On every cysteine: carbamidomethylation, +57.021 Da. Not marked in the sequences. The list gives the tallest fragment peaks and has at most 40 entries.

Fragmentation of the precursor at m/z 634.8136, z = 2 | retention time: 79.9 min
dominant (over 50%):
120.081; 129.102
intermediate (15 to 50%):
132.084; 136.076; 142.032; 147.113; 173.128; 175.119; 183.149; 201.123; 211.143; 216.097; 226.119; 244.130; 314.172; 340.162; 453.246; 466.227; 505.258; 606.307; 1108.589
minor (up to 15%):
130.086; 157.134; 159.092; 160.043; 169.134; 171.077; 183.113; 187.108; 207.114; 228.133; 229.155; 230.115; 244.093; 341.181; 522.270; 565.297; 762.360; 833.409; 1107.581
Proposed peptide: NEFDVVVFGDK
Posterior probability: 90%
Chemical formula: C58H85N13O19
Explained intensity: 34%
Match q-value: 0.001
Peak annotations: {"120.08": "imm F", "129.10": "y1-H2O", "147.11": "y1", "244.13": "y2-H2O", "216.10": "a2", "314.17": "internal DVV", "466.23": "y4", "130.09": "y1-NH3", "565.30": "y5", "244.09": "b2"}

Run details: This one is from Sporothrix sp. Protease for the digest: trypsin. How were the spectra acquired? On Orbitrap Exploris 480, using HCD.